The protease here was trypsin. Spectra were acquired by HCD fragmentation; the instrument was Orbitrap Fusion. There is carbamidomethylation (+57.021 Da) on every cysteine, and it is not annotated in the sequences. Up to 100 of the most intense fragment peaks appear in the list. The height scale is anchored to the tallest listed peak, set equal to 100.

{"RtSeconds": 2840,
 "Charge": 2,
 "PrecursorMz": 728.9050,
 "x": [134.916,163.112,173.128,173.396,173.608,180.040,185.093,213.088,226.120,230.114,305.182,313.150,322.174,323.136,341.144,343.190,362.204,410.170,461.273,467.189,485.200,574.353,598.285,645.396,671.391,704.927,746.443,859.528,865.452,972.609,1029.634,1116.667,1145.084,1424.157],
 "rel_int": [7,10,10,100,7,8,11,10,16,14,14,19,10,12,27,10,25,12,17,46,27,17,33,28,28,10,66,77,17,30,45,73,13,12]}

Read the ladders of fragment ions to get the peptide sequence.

Precursor m/z 728.9050, charge 2+, neutral mass 1455.795 Da.

Here is the y series, read from the C-terminus and starting from water plus a proton (19.018):
y(n) 305.182: +286.164 = an unresolved gap
y(n) 362.204: +57.022 = G
y(n) 461.273: +99.069 = V
y(n) 574.353: +113.080 = L/I
y(n) 645.396: +71.043 = A
y(n) 746.443: +101.047 = T
y(n) 859.528: +113.085 = L/I
y(n) 972.609: +113.081 = L/I
y(n) 1029.634: +57.025 = G
y(n) 1116.667: +87.033 = S
Taking the last y ion from MH+ leaves 340.14 = an unresolved gap

b ions in order from the N-terminus, measured from a proton (1.007):
b2 213.088: +212.081 = possibly D + P (order not shown)
b3 341.144: +128.056 = Q
b5 485.200: +144.056 = possibly G + S (order not shown)
b6 598.285: +113.085 = L/I

Putting the steps together: <gap 212.081>QSGLLTALVG<gap 286.164>. This is not a full sequence. Leu and Ile weigh the same, so both are written L.

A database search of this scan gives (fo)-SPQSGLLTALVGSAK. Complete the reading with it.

212.081 = (fo)-SP (calculated 212.080)
286.164 = SAK (calculated 286.164)
Total: 1455.793 Da calculated, 1455.795 Da from the precursor.

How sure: 0.90
Identified fragments: y_9 at 859.528; y_12 at 1116.667; y_8 at 746.443; b_5-H2O at 467.189; y_11 at 1029.634; b_6 at 598.285; y_10 at 972.609; y_7 at 645.396; y_14++ at 671.391; b_5 at 485.200; b_3 at 341.144; y_4 at 362.204; a_3 at 313.150; b_9-H2O at 865.452; y_6 at 574.353; y_5 at 461.273; int PQ at 226.120; y_3 at 305.182; b_4-H2O at 410.170; b_3-H2O at 323.136; a_2 at 185.093; b_2 at 213.088